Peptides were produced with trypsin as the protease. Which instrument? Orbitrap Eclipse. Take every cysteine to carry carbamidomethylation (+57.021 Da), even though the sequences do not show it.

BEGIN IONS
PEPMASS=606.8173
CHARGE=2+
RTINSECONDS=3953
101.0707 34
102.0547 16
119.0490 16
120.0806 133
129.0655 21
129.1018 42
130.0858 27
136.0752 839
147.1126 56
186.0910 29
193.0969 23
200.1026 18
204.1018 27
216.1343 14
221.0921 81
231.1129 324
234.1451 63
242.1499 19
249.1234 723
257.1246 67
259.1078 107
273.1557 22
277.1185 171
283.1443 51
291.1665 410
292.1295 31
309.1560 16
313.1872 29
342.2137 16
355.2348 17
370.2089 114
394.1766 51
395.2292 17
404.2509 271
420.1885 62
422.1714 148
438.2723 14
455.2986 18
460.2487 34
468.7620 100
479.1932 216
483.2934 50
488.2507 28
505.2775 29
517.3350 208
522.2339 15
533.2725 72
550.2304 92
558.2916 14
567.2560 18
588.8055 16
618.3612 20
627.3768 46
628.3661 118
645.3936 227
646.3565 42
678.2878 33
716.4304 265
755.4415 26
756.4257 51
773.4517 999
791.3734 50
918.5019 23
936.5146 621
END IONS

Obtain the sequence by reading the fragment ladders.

The 2+ precursor ion, m/z 606.8173, has neutral mass 1211.620 Da.

Here is the y series, read from the C-terminus and starting from water plus a proton (19.018):
y1 147.1126: +128.0948 = K
y2 234.1451: +87.0325 = S
y3 291.1665: +57.0214 = G
y4 404.2509: +113.0844 = L/I
y5 517.3350: +113.0841 = L/I
y6 645.3936: +128.0586 = Q
y7 716.4304: +71.0368 = A
y8 773.4517: +57.0213 = G
y9 936.5146: +163.0629 = Y
Last y ion to whole peptide (MH+): 276.11 = a gap, perhaps E + F

Partial sequence: <gap 276.11>YGAQLLGSK. L stands for leucine or isoleucine, which have the same mass.

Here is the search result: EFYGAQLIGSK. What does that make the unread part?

EF weighs 276.111, for the gap of 276.11.
Whole peptide: calculated 1211.619 Da, measured 1211.620.

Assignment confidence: 99%
Labelled peaks:
101.0707,Imm-Q
102.0547,a1
120.0806,Imm-F
129.0655,int GA
129.1018,y1-18
130.0858,y1-17
136.0752,Imm-Y
147.1126,y1
193.0969,int YG-28
200.1026,int AQ
216.1343,y2-18
221.0921,int YG
234.1451,y2
242.1499,int QL
249.1234,a2
257.1246,int GAQ
259.1078,b2-18
273.1557,y3-18
277.1185,b2
291.1665,y3
292.1295,int YGA
313.1872,int AQL
355.2348,int QLI
370.2089,int GAQL
404.2509,y4
420.1885,int YGAQ
422.1714,b3-18
460.2487,y9-17(2+)
468.7620,y9(2+)
479.1932,b4-18
517.3350,y5
550.2304,b5-18
627.3768,y6-18
628.3661,y6-17
645.3936,y6
678.2878,b6-18
716.4304,y7
755.4415,y8-18
756.4257,y8-17
773.4517,y8
791.3734,b7-18
918.5019,y9-18
936.5146,y9